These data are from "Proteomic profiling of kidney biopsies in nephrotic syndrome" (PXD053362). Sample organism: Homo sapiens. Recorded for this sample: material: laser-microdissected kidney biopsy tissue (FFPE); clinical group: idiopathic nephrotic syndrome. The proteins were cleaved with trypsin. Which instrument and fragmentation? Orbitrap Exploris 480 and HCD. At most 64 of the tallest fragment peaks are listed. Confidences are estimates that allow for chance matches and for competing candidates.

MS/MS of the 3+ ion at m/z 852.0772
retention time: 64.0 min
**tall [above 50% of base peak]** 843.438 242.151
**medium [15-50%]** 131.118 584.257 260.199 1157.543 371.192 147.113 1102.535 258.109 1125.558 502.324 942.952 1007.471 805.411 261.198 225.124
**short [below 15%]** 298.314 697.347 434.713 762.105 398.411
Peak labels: 147.113 (y1), 225.124 (b2-NH3), 242.151 (b2), 258.109 (QE internal), 260.199 (y2), 371.192 (b3), 502.324 (y4), 584.257 (PEDLE internal), 697.347 (PEDLEL internal), 805.411 (y13(2+)), 843.438 (y7), 942.952 (y16(2+)), 1007.471 (y17(2+)), 1102.535 (y9)
Putative IDs:
1. IQEAVEGAM(+15.99)HIQEC(+57.02)VPEDLELK, 90%
PTMs: oxidation on M9 and carbamidomethylation on C14 | Formula: C108H176N28O39S2 | Error: +0.3 ppm | Cleavages seen: 10 of 21 | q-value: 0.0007 | Protein: Lambda-crystallin homolog (CRYL1, Q9Y2S2) | Residues: 81-102 | Species: Homo sapiens | Neutral mass: 2553.210 Da | Cleavage: one end was not made by the enzyme | Residues the ladder does not order: I1-Q2, A4-V5, G7-M9, H10-E13, C14-V15, P16-D18, L19-E20